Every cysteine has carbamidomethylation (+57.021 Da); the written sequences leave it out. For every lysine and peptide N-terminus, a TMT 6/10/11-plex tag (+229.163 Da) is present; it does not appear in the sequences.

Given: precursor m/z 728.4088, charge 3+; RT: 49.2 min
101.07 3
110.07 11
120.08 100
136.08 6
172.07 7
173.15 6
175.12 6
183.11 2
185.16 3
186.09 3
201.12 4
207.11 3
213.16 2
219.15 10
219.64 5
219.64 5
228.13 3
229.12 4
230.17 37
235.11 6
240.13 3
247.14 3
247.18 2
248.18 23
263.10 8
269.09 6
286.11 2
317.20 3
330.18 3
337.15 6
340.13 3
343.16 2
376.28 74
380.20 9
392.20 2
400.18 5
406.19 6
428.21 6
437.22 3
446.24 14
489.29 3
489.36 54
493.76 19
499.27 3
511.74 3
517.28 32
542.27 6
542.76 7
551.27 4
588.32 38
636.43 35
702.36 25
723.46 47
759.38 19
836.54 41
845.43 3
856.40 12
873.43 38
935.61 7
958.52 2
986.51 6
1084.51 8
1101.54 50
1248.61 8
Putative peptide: SEAANGNLDFVLSFLK
Probability correct: 99%
Error: +0.3 ppm; Bonds covered: 15 of 15; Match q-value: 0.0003; From protein: Leucine-rich PPR motif-containing protein, mitochondrial (LRPPRC, P42704); Residues: 514-529; Species: Homo sapiens; Residues whose order the peaks leave open: none
Peak labels:
101.07 3 ?
110.07 11 ?
120.08 100 immonium F
136.08 6 ?
172.07 7 NG internal
173.15 6 ?
175.12 6 ?
183.11 2 LS-H2O internal
185.16 3 VL-CO internal
186.09 3 AN internal
201.12 4 LS internal
207.11 3 SF-CO internal
213.16 2 VL internal
219.15 10 FV-CO internal
219.64 5 ?
219.64 5 ?
228.13 3 NL internal
229.12 4 LD internal
230.17 37 whole tag
235.11 6 SF internal
240.13 3 ?
247.14 3 FV internal
247.18 2 ?
248.18 23 ?
263.10 8 DF internal
269.09 6 ?
286.11 2 NGN internal
317.20 3 b1+
330.18 3 ?
337.15 6 ?
340.13 3 ?
343.16 2 NLD internal
376.28 74 y1+
380.20 9 ?
392.20 2 ?
400.18 5 GNLD internal
406.19 6 ?
428.21 6 ?
437.22 3 ?
446.24 14 b2+
489.29 3 a3+
489.36 54 y2+
493.76 19 ?
499.27 3 b3-H2O+
511.74 3 ?
517.28 32 b3+
542.27 6 ?
542.76 7 ?
551.27 4 ?
588.32 38 b4+
636.43 35 y3+
702.36 25 b5+
723.46 47 y4+
759.38 19 b6+
836.54 41 y5+
845.43 3 a7+
856.40 12 b7-NH3+
873.43 38 b7+
935.61 7 y6+
958.52 2 a8+
986.51 6 b8+
1084.51 8 b9-NH3+
1101.54 50 b9+
1248.61 8 b10+

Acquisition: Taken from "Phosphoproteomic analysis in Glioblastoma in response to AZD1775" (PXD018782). In terms of species, the sample is from Homo sapiens. Digested with trypsin. Fragmentation mode: HCD.